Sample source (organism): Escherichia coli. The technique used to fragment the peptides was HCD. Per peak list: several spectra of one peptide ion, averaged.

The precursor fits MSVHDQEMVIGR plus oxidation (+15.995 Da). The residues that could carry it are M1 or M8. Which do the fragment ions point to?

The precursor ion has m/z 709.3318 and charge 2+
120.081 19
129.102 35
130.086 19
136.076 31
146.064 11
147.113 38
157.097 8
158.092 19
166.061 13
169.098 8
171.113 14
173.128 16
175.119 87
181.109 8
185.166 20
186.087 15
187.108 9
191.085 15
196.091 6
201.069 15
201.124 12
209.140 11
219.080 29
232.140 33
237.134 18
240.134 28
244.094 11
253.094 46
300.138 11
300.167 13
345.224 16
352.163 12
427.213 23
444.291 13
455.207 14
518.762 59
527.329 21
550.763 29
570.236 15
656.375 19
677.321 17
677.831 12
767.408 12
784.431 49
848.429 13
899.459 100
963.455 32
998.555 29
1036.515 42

The observation of b2+ at 219.080, y9++ at 550.763 and y8+ at 963.455 is consistent with M8 and inconsistent with M1. The modification is assigned to M8: MSVHDQEM[+15.9949]VIGR.

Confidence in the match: confident
What each peak is:
175.119 y1+
232.140 y2+
345.224 y3+
444.291 y4+
848.429 y7+
963.455 y8+
550.763 y9++
219.080 b2+
455.207 b4+
570.236 b5+
158.092 y1-NH3+
527.329 y5-CH4SO+
656.375 y6-CH4SO+
784.431 y7-CH4SO+
899.459 y8-CH4SO+
1036.515 y9-CH4SO+
518.762 y9-CH4SO++
201.069 b2-H2O+
300.138 b3-H2O+
191.085 a2+
427.213 a4+
352.163 int VHD